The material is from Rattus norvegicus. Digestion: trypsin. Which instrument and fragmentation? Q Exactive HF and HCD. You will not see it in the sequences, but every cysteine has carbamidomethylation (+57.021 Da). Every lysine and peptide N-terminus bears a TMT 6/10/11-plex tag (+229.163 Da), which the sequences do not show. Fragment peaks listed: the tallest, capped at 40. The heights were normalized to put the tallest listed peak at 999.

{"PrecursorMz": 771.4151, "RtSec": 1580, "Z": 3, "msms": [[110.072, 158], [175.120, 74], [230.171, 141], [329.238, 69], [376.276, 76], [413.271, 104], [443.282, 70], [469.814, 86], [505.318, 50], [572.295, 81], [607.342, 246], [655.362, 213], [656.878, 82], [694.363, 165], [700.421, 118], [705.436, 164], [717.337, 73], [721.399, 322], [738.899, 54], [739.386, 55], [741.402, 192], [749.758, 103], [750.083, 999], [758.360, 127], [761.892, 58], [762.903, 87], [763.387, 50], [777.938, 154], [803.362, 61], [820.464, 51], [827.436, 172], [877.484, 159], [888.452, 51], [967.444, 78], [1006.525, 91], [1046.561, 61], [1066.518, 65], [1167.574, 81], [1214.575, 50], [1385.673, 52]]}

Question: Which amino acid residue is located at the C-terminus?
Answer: R, arginine.

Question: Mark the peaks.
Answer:
m/z 175.120: y1
m/z 758.360: y7
m/z 1214.575: y11
m/z 413.271: b3++
m/z 469.814: b4++
m/z 607.342: b6++
m/z 656.878: b7++
m/z 721.399: b8++
m/z 777.938: b9++
m/z 694.363: y7-CH4SO
m/z 750.083: p-CH4SO+++
m/z 110.072: immonium H
m/z 230.171: cleaved tag

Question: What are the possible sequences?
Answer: KTHLCDVEIPGQGPM(ox)R, very strong